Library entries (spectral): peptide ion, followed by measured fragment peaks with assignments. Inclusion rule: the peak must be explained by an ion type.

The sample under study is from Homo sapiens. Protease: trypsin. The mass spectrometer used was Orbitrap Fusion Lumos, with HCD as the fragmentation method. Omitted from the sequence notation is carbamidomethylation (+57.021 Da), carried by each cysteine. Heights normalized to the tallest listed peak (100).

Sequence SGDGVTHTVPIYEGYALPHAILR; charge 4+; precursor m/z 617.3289
136.077 32 immonium Y
145.062 6 b_2
175.120 5 y_1
183.151 20 int. PI-28
211.146 9 int. PI
221.093 6 int. GY
265.121 9 int. YE-28
292.132 14 int. GYA
293.115 9 int. YE
305.198 7 y_5(2+)
350.137 10 int. YEG
353.725 18 y_6(2+)
410.265 5 y_7(2+)
467.230 5 b_10-18(2+)
472.328 11 y_4
476.235 6 b_10(2+)
555.833 9 y_10(2+)
609.389 8 y_5
620.357 6 y_11(2+)
701.885 9 y_12(2+)
706.443 100 y_6
737.331 11 b_8-18
755.340 12 b_8
819.530 17 y_7
836.398 18 b_9-18
854.408 22 b_9
890.568 21 y_8
1053.634 5 y_9
1064.547 11 b_11
1110.653 17 y_10
1239.702 5 y_11
1402.758 5 y_12
Confidence in the match: 99%

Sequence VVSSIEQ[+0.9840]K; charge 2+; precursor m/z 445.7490
102.056 4 immonium E
129.104 17 y_1-18
130.087 8 y_1-17
147.115 14 y_1
171.151 84 a_2
199.146 20 b_2
241.083 6 int. EQ[+0.9840]-18
243.135 6 int. IE
258.147 13 y_2-18
259.094 6 int. EQ[+0.9840]
270.147 15 int. SSI-18
276.158 23 y_2
288.156 6 int. SSI
387.190 21 y_3-18
405.201 13 y_3
417.200 8 int. SSIE
518.285 5 y_4
605.323 8 y_5
674.330 5 y_6-18
692.352 100 y_6
791.424 20 y_7
Confidence in the match: 99%

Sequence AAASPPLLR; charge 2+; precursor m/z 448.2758
115.088 6 a_2
131.082 5 int. AS-28
143.083 49 b_2
157.099 7 int. SP-28
159.078 10 int. AS
175.121 17 y_1
185.093 8 int. SP
214.120 17 b_3
230.116 4 int. AAS
249.675 7 y_4(2+)
256.131 7 int. ASP
288.206 5 y_2
298.203 47 y_5(2+)
332.713 6 y_6-18(2+)
368.233 4 y_7-18(2+)
401.290 5 y_3
421.284 4 int. PPLL
481.319 4 y_4-17
498.345 57 y_4
578.374 11 y_5-17
595.399 100 y_5
682.431 49 y_6
735.458 8 y_7-18
753.469 60 y_7
824.506 4 y_8
Confidence in the match: 99%

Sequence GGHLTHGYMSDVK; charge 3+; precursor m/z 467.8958
110.072 46 immonium H
129.103 67 y_1-18
130.087 41 y_1-17
136.077 100 immonium Y
147.114 79 y_1
246.183 82 y_2
252.110 42 b_3
330.668 26 b_7(2+)
334.111 13 int. MSD
412.199 54 b_8(2+)
448.243 21 y_4
477.721 19 b_9(2+)
578.748 21 b_11(2+)
660.328 26 b_7
799.364 27 y_7
823.395 27 b_8
Confidence in the match: 99%

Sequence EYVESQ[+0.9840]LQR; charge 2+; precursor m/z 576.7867
136.077 42 immonium Y
175.121 15 y_1
189.087 6 int. ES-28
201.126 9 int. VE-28
217.082 6 int. ES
229.121 10 int. VE
265.121 60 a_2
275.105 10 b_2-18
286.151 6 y_2-17
293.115 26 b_2
303.178 9 y_2
374.173 9 b_3-18
416.266 18 y_3
545.312 14 y_4
632.341 79 y_5
743.374 22 y_6-18
761.386 100 y_6
860.456 65 y_7
1023.511 4 y_8
Confidence in the match: 99%